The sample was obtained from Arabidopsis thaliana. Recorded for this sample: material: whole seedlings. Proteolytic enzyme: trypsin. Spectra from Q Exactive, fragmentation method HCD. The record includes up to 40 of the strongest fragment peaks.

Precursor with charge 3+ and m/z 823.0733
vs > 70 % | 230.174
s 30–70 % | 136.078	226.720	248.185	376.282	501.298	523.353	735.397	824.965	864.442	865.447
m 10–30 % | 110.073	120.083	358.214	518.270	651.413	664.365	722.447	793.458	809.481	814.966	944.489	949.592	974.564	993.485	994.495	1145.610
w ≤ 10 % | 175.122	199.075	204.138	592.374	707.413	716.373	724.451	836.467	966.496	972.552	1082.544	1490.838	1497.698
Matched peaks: {"Imm-F": 120.083, "Imm-Y": 136.078, "intact tag": 230.174, "y1": 376.282, "b3": 501.298, "y2": 523.353, "y3": 651.413, "b4": 664.365, "a5": 707.413, "y4": 722.447, "b5": 735.397, "y5": 809.481, "b6": 864.442, "b6 isotope": 865.447, "y6": 972.552, "b7": 993.485}
Potential peptides:
  [TMT6plex]-VGDYAEESNEGDYSAQFK[TMT6plex] (very strong)
Mods: a TMT 6/10/11-plex tag on the N-terminus and a TMT 6/10/11-plex tag on K18 | Chemical formula: C102[13C]8H161N23[15N]2O39 | Cleavages seen: 11 of 17 | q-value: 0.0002 | Measured neutral mass: 2466.198 Da